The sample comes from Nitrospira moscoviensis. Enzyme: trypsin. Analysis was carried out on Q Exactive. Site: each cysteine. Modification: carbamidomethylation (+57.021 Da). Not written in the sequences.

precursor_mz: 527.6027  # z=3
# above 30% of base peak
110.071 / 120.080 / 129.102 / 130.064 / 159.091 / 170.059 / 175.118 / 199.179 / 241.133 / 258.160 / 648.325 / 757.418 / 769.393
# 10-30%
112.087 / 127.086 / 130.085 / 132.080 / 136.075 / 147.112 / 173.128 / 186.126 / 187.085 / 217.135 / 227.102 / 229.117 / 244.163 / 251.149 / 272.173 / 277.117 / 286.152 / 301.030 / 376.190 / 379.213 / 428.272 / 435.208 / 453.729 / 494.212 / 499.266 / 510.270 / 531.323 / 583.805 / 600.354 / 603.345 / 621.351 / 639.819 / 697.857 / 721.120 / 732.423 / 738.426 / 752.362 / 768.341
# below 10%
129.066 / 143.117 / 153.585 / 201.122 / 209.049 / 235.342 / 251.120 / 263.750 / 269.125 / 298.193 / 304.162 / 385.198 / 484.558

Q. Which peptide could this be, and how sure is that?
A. WVEFIHPEDRPR
Match probability: 0.99

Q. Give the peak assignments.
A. 110.071 [H immonium], 258.160 [a2], 159.091 [W immonium], 120.080 [F immonium], 175.118 [y1], 648.325 [y10++], 769.393 [y6], 428.272 [y3], 453.729 [y7++], 272.173 [y2], 583.805 [y9++], 286.152 [b2], 227.102 [PE internal], 697.857 [y11++], 752.362 [y6-NH3], 639.819 [y10-NH3++], 251.149 [IH internal], 112.087 [R-NH3 immonium], 510.270 [y8++], 229.117 [VE internal], 376.190 [y6-H2O++], 277.117 [EF internal], 385.198 [y6++], 201.122 [VE-CO internal]

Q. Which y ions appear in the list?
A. y1, y2, y3, y6, y7, y8, y9, y10 and y11.